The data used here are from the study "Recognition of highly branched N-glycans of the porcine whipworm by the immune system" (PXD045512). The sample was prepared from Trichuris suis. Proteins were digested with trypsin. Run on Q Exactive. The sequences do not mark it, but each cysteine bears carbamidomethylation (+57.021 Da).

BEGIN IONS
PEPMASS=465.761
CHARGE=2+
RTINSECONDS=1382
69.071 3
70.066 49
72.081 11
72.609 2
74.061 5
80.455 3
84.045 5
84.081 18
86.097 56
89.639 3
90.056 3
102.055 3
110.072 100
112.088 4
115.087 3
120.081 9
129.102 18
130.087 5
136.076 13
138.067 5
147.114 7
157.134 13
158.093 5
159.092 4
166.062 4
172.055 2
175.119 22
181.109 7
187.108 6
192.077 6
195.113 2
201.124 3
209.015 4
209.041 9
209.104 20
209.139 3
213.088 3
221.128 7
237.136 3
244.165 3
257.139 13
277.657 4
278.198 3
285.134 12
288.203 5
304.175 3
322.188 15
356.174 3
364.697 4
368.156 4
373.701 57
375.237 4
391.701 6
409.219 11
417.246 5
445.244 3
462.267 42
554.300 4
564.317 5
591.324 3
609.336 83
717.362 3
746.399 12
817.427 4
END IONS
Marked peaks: y_1+ (175.119), y_2+ (288.203), y_3+ (375.237), y_4+ (462.267), y_5+ (609.336), y_6+ (746.399), y_6++ (373.701), y_7+ (817.427), y_7++ (409.219), b_3+ (322.188), y_1-NH3+ (158.093), y_4-NH3+ (445.244), y_5-H2O+ (591.324), y_6-H2O++ (364.697), b_3-H2O+ (304.175), a_2+ (157.134), internal AH-CO (181.109), internal SL (201.124), internal AH (209.104), internal HF-CO (257.139), internal HF (285.134), internal AHF (356.174), L/I immonium (86.097), H immonium (110.072), R-NH3 immonium (112.088), F immonium (120.081)
Assignment: IAHFSSLR
Confidence: 0.99
PTMs: none
Elemental formula: C42H67N13O11
Calculated monoisotopic mass: 929.5083 Da
Matched intensity: 68%
Bonds covered: 7 of 7
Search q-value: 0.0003
Observed mass: 929.507 Da